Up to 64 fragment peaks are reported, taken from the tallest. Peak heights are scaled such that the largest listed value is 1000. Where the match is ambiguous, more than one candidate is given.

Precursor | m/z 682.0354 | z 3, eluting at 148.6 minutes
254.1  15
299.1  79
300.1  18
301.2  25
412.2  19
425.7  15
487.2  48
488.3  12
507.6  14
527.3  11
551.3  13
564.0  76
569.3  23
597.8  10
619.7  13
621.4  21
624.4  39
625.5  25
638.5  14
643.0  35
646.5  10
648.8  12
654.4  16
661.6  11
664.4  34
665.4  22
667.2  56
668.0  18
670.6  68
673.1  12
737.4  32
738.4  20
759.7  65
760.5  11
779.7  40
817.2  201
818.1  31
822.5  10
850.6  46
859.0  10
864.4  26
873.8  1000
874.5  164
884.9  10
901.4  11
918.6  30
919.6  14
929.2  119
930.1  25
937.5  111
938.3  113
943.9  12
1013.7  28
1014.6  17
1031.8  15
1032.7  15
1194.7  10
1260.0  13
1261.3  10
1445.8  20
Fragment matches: y3+ +PGK = 301.2; y4+ +W = 487.2; y5+ +H = 624.4; y6+ +I = 737.4; y7+ +L = 850.6; y8+ +Y = 1013.7; y9++ +L = 564.0; y10++ +D = 621.4; y12++ +YL = 759.7; y13++ +D = 817.2; y14++ +L = 873.8; y15++ +Q = 937.5; b7+ = 918.6; b12++ = 779.7; y15-NH3++ = 929.2; y4+ M+1 = 488.3; b7+ M+1 = 919.6; y8+ M+1 = 1014.6
Leading candidate: [Carbamidomethyl]-LQLDYLDLYLIHWPGK
Match probability: 85%
Other candidates: other (15%)
Modifications: carbamidomethylation on the N-terminus
Molecular formula: C99H146N22O25
Monoisotopic mass: 2043.0829 Da
Share of listed intensity explained: 64%
Bond coverage: 12 of 15
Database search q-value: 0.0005
From protein: Glyoxal reductase (yvgN, O32210)
Taxon: Bacillus subtilis
Observed mass: 2043.084 Da

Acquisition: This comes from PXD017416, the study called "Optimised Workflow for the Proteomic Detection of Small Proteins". Sample from Bacillus subtilis subsp. subtilis str. 168. Conditions of this sample: strain: 168 trp+; material: cells; extract: trypsin digest; method: LTQ Orbitrap Elite, CID. Protein cleavage by trypsin. Fragmentation | CID. Fragment m/z values are accurate only to about 0.5.